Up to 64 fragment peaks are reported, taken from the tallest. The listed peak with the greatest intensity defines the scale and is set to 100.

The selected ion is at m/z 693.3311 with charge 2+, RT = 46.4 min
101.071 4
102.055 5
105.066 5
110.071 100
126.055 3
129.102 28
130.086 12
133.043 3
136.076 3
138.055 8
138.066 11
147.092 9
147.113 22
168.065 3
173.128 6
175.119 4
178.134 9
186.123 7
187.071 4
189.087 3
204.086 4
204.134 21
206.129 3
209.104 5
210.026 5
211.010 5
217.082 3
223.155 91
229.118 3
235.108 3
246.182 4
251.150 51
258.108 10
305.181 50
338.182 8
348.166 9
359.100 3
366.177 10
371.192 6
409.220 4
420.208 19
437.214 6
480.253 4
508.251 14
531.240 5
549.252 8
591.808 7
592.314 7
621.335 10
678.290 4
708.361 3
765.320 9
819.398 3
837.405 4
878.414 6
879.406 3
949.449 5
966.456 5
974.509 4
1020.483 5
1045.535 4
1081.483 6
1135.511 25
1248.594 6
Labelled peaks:
  102.06 immonium E
  110.07 immonium H
  129.10 y1-H2O
  130.09 y1-NH3
  147.11 y1
  186.12 y2-H2O
  187.07 internal-DA
  189.09 internal-SE-CO
  204.13 y2
  217.08 internal-SE
  223.16 a2
  229.12 internal-ID
  251.15 b2
  258.11 internal-DAA
  305.18 y3
  338.18 a3
  348.17 b3-H2O
  366.18 b3
  371.19 internal-IDAA
  409.22 a4
  420.21 y4
  437.21 b4
  480.25 a5
  508.25 b5
  531.24 y5-H2O
  549.25 y5
  621.34 b6
  678.29 y6
  708.36 b7
  765.32 y7
  819.40 b8-H2O
  837.41 b8
  878.41 y8
  949.45 y9
  966.46 b9
  1020.48 y10
  1081.48 b10
  1135.51 y11
  1248.59 y12
Plausible peptides: {"HIDAALSEEN(+0.98)TGK": "high, 99%"}
PTMs: deamidation on N10
Chemical formula: C57H92N16O24
Calculated monoisotopic mass: 1384.6470 Da
Intensity explained: 83%
Protein: Interstitial collagenase (MMP1, P03956)
Position in protein: 376-388
Protein's organism: Homo sapiens

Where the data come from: organism=Homo sapiens. The protease used was trypsin. Peptide fragmentation: HCD.